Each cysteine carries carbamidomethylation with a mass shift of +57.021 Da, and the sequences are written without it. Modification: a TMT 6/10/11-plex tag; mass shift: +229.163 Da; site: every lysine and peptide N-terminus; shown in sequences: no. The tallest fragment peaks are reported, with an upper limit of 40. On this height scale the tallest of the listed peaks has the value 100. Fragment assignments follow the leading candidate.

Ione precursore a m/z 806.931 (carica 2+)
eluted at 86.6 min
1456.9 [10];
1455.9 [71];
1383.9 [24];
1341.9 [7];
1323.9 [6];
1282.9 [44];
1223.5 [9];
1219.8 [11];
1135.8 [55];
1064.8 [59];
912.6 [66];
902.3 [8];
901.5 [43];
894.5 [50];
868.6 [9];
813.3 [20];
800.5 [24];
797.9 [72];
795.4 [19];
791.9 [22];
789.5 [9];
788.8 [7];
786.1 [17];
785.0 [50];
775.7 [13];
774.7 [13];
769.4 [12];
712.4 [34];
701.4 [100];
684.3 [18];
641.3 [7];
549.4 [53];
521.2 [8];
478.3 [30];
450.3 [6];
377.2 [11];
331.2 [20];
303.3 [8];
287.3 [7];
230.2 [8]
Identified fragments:
- y(7), 701.4
- y(8) +V, 800.5
- y(9) +T, 901.5
- y(10) +Y, 1064.8
- y(11) +A, 1135.8
- y(12) +F, 1282.9
- b(1) +T, 331.2
- b(2) +F, 478.3
- b(3) +A, 549.4
- b(4) +Y, 712.4
- b(5) +T, 813.3
- b(6) +V, 912.6
- b(11), 1341.9
- b(5)-H2O, 795.4
- b(6)-H2O, 894.5
- b(11)-H2O, 1323.9
- a(1), 303.3
- a(2), 450.3
- a(3), 521.2
- a(4) or y(7)-NH3, 684.3
- p-H2O(2+), 797.9
- y(9) M+1, 902.3
Call: TFAYTVPTGSSPR
Estimated confidence: confident, 99%
Mods: only the fixed ones; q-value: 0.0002; Species: Paratrimastix pyriformis; Order not shown by the fragments: P7-S11, P12-R13

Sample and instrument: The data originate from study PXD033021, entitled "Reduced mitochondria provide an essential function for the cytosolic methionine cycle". Derived from Paratrimastix pyriformis. Recorded for this sample: material: cells; tmt channels: differential centrifugation subcellular fractions (LOPIT). Protease used: trypsin. Instrument used: Orbitrap Fusion. Fragmentation used: CID. Fragment tolerance: 0.5 m/z.